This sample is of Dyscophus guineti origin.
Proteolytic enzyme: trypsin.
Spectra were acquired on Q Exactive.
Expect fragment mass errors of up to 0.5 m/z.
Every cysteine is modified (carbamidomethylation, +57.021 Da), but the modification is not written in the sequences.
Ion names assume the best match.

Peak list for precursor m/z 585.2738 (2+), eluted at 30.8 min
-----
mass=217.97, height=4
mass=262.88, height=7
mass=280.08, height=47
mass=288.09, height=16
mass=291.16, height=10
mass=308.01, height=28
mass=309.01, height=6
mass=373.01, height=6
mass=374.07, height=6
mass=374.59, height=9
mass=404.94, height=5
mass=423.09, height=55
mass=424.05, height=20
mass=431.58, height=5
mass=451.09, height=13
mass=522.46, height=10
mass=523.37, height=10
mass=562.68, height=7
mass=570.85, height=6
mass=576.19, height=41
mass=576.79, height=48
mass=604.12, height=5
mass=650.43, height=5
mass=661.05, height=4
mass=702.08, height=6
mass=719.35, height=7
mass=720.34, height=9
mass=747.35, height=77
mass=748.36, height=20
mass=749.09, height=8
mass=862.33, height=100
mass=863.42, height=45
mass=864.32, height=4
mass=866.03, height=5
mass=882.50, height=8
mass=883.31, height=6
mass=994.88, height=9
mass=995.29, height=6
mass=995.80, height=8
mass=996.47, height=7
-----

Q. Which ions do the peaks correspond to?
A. y2+ = 288.09; y3+ = 451.09; y4+ = 522.46; y5+ = 650.43; y6+ = 747.35; y6++ = 374.59; y7+ = 862.33; y7++ = 431.58; b2+ = 308.01; b3+ = 423.09; b6+ = 719.35; b7+ = 882.50; b8+ = 995.29; b3-H2O+ = 404.94; b6-NH3+ = 702.08; a2+ = 280.08; parent-H2O++ = 576.19; b3+ isotope = 424.05; y6+ isotope = 748.36; y7+ isotope = 863.42

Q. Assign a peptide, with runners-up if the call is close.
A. CFDPQAYLR 0.99

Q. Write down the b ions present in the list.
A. b2, b3, b6, b7 and b8.